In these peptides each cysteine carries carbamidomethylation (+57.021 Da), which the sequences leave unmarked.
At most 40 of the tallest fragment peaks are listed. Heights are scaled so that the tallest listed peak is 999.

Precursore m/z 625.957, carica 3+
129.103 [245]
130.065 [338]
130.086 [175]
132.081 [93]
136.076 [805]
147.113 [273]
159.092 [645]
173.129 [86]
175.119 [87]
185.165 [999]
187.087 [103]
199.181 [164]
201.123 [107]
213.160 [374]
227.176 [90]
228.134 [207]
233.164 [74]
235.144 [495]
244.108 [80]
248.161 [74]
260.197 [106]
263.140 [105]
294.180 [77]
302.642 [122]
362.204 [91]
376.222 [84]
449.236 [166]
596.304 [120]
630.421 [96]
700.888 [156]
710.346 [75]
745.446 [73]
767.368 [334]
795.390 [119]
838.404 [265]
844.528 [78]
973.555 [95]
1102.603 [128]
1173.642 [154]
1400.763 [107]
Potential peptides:
1. ISVGCMFGWAGNFSNTK	99%
Calculated mass: 1874.8444 Da
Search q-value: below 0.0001
Species: Echinococcus multilocularis
Order not shown by the fragments: I1-S2, V3-W9
Explained peaks: 129.10 [y1-H2O]; 130.09 [y1-NH3]; 147.11 [y1]; 159.09 [imm(W)]; 173.13 [a2]; 201.12 [b2]; 248.16 [y2]; 362.20 [y3]; 449.24 [y4]; 596.30 [y5]; 710.35 [y6]; 767.37 [y7]; 838.40 [y8]
Further peaks fit a co-eluting peptide: VIYVGGLAEEVDKELLK/3 at m/z 625.69, with 213.16 [b2]; 260.20 [y2]; 376.22 [b3]; 630.42 [y5]; 745.45 [y6]; 973.56 [y8]; 1102.60 [y9]; 1173.64 [y10]; 1400.76 [y13]

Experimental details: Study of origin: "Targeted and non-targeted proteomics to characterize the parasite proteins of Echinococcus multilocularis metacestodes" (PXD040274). The sample is from Echinococcus multilocularis. The sample: material: metacestode vesicle tissue; method: nanoLC C18, Q Exactive, data-dependent label-free. Protease for the digest: trypsin. The fragmentation method was HCD.